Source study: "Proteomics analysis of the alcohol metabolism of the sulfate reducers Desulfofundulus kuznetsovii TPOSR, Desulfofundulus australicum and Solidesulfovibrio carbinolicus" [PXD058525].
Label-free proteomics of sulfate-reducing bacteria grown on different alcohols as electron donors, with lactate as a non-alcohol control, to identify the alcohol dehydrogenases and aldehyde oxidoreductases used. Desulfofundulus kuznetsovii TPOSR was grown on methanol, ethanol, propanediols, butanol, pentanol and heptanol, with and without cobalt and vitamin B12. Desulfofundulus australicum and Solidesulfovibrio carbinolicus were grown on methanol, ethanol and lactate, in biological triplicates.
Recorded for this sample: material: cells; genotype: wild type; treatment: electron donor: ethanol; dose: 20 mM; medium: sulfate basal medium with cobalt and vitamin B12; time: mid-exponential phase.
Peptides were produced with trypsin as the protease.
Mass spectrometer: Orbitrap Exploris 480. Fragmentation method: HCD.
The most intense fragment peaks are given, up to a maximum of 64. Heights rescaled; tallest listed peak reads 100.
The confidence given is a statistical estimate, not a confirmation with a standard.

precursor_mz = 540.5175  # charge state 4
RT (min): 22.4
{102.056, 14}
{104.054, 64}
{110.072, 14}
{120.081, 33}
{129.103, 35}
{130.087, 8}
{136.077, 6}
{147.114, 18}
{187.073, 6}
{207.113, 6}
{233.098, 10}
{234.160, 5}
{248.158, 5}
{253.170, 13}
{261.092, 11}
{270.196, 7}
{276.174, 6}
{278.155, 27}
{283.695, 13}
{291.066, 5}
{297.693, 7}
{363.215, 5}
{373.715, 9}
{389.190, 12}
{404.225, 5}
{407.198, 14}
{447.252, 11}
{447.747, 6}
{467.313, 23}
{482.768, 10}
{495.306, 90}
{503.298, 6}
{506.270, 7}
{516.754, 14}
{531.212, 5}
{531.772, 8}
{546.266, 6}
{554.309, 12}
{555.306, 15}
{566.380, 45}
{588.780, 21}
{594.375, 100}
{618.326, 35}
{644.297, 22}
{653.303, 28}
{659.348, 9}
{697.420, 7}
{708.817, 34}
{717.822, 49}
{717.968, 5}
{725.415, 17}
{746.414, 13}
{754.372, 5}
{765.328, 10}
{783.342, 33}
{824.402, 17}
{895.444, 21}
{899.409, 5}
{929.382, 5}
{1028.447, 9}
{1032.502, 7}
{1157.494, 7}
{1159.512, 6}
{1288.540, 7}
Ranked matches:
- LRPGAVMEEGSHAGNFVEMK (confidence 0.99)
PTMs: none | Precursor mass error: +5.1 ppm | Cleavages seen: 13 of 19 | Protein: Bifunctional protein GlmU (glmU, A0A4P6HQH6) | Residues: 336-355 | Precursor neutral mass: 2158.041 Da | Stretches of unproven order: L1-R2, P3-A5, G10-S11, G14-F16
Peak assignments: 102.056 imm E, 104.054 imm M, 110.072 imm H, 120.081 imm F, 129.103 y1-H2O, 130.087 y1-NH3, 147.114 y1, 187.073 internal EG, 233.098 internal ME-CO, 248.158 b5++, 253.170 b2-NH3, 261.092 internal ME, 270.196 b2, 278.155 y2, 297.693 b6++, 363.215 b7++, 389.190 y3-H2O, 407.198 y3, 467.313 a5, 495.306 b5, 506.270 y4, 516.754 y9++, 566.380 a6, 588.780 y11++, 594.375 b6, 644.297 y12-H2O++, 653.303 y12++, 697.420 a7, 708.817 y13-H2O++, 717.822 y13++, 725.415 b7, 783.342 y14++, 824.402 y7, 895.444 y8, 1032.502 y9, 1159.512 y11-NH3